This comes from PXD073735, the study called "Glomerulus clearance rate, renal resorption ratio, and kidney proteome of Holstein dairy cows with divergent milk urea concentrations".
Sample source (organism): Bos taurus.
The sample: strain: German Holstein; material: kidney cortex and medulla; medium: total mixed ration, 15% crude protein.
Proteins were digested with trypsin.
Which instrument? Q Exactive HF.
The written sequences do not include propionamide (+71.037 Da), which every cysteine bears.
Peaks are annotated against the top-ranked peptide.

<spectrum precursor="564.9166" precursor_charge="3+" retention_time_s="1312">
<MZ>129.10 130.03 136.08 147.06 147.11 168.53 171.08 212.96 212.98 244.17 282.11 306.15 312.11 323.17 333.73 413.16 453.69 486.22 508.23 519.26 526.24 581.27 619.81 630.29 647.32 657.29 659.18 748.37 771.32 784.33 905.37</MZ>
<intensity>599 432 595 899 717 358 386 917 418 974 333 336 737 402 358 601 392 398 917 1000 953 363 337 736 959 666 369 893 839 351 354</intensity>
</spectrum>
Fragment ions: 147.11 [y1 +K], 244.17 [y2 +P], 519.26 [y4 +TC], 647.32 [y5 +Q], 748.37 [y6 +T], 312.11 [b2 +CH], 413.16 [b3 +T], 526.24 [b4 +I], 657.29 [b5 +M], 771.32 [b6 +N], 129.10 [y1-H2O], 630.29 [y5-NH3], 508.23 [b4-H2O], 147.06 [a1]
Proposed peptide: CHTIMNCTQTCPK, secure
Modifications: only the fixed ones
Elemental formula: C67H113N21O22S4
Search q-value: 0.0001
Protein match: Succinate dehydrogenase [ubiquinone] iron-sulfur subunit, mitochondrial (SDHB, Q3T189)
Organism: Bos taurus
Residues whose order the peaks leave open: C1-H2, T10-C11